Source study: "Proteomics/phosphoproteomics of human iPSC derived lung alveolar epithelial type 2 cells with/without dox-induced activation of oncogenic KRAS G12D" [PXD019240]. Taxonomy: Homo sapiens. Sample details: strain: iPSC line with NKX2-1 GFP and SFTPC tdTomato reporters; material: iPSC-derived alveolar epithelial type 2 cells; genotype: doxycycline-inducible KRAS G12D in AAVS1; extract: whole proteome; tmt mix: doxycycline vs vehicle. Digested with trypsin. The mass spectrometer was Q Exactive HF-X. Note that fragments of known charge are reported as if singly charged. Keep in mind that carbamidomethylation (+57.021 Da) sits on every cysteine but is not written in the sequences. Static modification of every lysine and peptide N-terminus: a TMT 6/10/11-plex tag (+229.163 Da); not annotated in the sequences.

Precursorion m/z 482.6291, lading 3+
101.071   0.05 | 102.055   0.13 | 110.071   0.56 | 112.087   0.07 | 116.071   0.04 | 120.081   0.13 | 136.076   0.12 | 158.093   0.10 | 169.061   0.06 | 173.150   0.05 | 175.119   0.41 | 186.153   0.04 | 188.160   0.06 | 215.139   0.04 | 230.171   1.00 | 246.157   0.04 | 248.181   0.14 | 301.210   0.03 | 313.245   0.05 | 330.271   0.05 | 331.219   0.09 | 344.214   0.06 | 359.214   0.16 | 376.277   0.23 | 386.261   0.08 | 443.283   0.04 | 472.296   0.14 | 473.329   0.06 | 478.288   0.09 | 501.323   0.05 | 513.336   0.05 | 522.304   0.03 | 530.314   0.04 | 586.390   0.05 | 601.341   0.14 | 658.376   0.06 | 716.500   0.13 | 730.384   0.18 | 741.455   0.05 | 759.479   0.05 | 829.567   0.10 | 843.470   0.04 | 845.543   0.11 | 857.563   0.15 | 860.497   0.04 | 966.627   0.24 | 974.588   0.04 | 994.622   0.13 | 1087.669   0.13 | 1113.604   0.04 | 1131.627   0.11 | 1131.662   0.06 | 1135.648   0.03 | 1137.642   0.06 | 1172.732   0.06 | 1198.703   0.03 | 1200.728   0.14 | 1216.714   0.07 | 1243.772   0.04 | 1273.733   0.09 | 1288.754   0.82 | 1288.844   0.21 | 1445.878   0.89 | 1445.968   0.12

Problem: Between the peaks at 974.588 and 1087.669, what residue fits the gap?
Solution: The observed gap, 113.081, agrees with the residue mass of leucine or isoleucine (L/I), 113.084.

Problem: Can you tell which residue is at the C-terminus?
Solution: The residue is arginine (R).

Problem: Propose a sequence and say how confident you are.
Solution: ELEELKAR
Match confidence: very high, 98%
Alternative assignments: none close

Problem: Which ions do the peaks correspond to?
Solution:
102.055,immonium E
112.087,immonium R-NH3
158.093,y1-NH3
175.119,y1
230.171,tag ion
246.157,y2
331.219,a1
359.214,b1
472.296,b2
586.390,y3-NH3
601.341,b3
716.500,y4
730.384,b4
843.470,b5
845.543,y5
974.588,y6
1087.669,y7
1172.732,a6
1200.728,b6
1445.878,precursor

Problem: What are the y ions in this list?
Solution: y1, y2, y4, y5, y6 and y7.

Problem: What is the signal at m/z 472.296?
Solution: It is b2 at m/z 472.296: the first 2 residues (EL), charge 1+.

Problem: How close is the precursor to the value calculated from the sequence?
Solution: The error is 0.0 ppm relative to the theoretical m/z of 482.6291.

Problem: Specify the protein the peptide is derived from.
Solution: Nuclear pore complex protein Nup214 (NUP214, P35658), residues 716 to 723.